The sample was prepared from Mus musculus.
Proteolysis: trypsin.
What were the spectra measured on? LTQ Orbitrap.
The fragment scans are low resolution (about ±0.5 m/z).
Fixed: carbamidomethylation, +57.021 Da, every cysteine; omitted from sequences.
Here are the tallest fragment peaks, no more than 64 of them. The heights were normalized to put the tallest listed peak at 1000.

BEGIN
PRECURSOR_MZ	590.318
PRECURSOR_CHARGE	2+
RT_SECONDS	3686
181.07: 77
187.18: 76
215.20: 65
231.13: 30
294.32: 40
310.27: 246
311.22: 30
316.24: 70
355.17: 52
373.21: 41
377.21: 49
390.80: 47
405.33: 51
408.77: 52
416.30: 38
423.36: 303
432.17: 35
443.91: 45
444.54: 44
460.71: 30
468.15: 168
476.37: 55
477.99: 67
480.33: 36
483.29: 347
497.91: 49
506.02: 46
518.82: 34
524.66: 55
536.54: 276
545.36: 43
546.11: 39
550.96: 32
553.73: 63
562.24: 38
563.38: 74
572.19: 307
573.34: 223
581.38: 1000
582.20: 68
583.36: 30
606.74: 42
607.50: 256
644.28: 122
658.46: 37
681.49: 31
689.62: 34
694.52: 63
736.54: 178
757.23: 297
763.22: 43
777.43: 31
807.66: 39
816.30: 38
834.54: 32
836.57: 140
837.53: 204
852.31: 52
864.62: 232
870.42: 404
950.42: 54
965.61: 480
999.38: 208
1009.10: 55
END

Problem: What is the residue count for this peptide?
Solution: The peptide has 11 residues.

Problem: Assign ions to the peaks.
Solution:
a(2)	187.18
b(2)	215.20
y(2)	310.27
b(3)	316.24
b(4)-H2O	355.17
b(4)	373.21
y(3)-H2O	405.33
a(5)	416.30
y(3)	423.36
y(9)^2	483.29
y(4)	536.54
a(6)	545.36
b(6)	573.34
parent-H2O^2	581.38
y(5)	607.50
b(7)	644.28
y(6)	736.54
y(7)	807.66
y(8)	864.62
b(9)	870.42
y(9)	965.61

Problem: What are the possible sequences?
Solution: DVTGAEALLER(+6.02), 0.99

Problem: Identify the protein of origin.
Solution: Spectrin alpha chain, non-erythrocytic 1 (Sptan1, P16546), residues 1370 to 1380.

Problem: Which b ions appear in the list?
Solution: b2, b3, b4, b6, b7 and b9.